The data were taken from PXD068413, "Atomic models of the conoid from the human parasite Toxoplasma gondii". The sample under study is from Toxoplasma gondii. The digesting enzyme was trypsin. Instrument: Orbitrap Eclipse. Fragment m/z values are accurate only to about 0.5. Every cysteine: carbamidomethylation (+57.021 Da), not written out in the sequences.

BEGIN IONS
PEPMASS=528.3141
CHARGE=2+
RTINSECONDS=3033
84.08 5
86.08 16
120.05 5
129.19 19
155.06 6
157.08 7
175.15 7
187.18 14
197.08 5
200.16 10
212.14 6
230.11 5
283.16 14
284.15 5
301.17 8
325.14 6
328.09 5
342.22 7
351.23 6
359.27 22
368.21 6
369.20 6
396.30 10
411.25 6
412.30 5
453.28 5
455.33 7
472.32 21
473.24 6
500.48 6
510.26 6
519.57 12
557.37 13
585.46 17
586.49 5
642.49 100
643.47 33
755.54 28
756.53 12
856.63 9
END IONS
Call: AGATLGILPSR (99%)
PTMs: none
Calculated monoisotopic mass: 1054.6135 Da
Share of listed intensity explained: 75%
Bond coverage: 8 of 10
Species: Toxoplasma gondii
Fragment annotation: 86.08: imm. L/I, 129.19: b2+, 157.08: y1-H2O+, 175.15: y1+, 200.16: b3+, 283.16: b4-H2O+, 301.17: b4+, 342.22: y3-NH3+, 359.27: y3+, 396.30: b5-H2O+, 453.28: b6-H2O+, 472.32: y4+, 473.24: y4+ iso1, 519.57: prec-H2O++, 585.46: y5+, 586.49: y5+ iso1, 642.49: y6+, 643.47: y6+ iso1, 755.54: y7+, 756.53: y7+ iso1, 856.63: y8+